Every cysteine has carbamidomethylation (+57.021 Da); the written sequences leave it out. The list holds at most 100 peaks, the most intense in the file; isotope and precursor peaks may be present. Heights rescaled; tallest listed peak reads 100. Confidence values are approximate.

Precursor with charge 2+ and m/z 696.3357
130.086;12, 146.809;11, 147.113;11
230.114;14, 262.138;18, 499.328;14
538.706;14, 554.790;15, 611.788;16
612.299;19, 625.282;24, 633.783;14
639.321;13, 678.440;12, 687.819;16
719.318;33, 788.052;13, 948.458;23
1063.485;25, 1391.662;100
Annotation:
y_1: 147.11
y_2: 262.14
y_6: 719.32
y_8: 948.46
y_9: 1063.49
b_3: 230.11
y_1-NH3: 130.09
precursor-NH3²⁺: 687.82
precursor: 1391.66
Candidates, best first:
* AGTVDTKAEQEDK (confidence 0.99)
Modified residues: none; Monoisotopic mass: 1390.6576 Da; Mass error: -0.5 ppm; Organism: Flavobacterium johnsoniae; Observed mass: 1390.657 Da

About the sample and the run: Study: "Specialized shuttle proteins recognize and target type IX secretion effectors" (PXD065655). Sampled organism(s): Flavobacterium johnsoniae. Sample conditions: strain: CJ1827 (streptomycin-resistant derivative of ATCC 17061); material: cell lysate; medium: Casitone Yeast Extract (CYE); extract: anti-GFP co-immunoprecipitation after DSSO cross-linking. Proteins were subjected to digestion with trypsin. Acquisition was done on Q Exactive Plus. Charge deconvolution was applied to those fragments whose charge was readable.